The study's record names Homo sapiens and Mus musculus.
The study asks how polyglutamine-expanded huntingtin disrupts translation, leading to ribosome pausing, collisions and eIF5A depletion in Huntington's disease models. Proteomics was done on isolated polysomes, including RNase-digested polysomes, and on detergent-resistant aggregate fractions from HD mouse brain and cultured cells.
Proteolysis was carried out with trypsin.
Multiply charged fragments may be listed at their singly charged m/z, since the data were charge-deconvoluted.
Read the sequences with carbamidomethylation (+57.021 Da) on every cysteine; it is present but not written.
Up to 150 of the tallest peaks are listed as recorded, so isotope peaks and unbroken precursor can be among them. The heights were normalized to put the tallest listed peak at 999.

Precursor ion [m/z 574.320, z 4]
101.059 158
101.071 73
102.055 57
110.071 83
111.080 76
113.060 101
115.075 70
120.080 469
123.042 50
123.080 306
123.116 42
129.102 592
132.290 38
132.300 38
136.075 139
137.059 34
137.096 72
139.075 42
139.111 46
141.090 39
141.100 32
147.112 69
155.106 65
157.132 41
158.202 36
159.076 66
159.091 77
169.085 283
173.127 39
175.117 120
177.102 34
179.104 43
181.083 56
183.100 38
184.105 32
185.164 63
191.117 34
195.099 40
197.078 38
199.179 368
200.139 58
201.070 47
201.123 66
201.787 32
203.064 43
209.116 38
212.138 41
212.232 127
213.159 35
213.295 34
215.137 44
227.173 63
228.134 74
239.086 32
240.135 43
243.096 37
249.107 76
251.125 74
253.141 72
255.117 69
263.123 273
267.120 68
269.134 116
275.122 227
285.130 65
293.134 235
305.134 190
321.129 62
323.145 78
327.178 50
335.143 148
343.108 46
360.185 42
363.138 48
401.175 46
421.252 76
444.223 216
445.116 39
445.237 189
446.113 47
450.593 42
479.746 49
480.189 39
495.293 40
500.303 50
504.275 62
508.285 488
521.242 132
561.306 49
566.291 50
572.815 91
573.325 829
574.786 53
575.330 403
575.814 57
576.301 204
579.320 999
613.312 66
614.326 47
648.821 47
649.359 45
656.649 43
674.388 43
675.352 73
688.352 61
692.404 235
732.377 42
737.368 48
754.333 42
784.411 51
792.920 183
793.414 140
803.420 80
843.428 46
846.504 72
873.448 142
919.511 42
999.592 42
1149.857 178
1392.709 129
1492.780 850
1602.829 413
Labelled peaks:
m/z 175.117: y1
m/z 421.252: y3
m/z 508.285: y4
m/z 579.320: y5
m/z 692.404: y6
m/z 999.592: y9
m/z 500.303: y9++
m/z 1392.709: b12
m/z 561.306: y5-H2O
m/z 674.388: y6-H2O
m/z 240.135: b2-NH3
m/z 688.352: b12-NH3++
m/z 792.920: b14-H2O++
m/z 101.071: a1
m/z 102.055: E immonium
m/z 120.080: F immonium
Possible sequences: {"QKM[+15.9949]TLESFSKVPPLIASFVR": "90%"}
PTMs: oxidation on M3
Chemical formula: C105H172N26O29S
Share of listed intensity explained: 22%
Backbone bonds with an ion: 7 of 19
From protein: Glutathione S-transferase omega-1 (Gsto1, O09131)
Species: Mus musculus
Observed mass: 2293.251 Da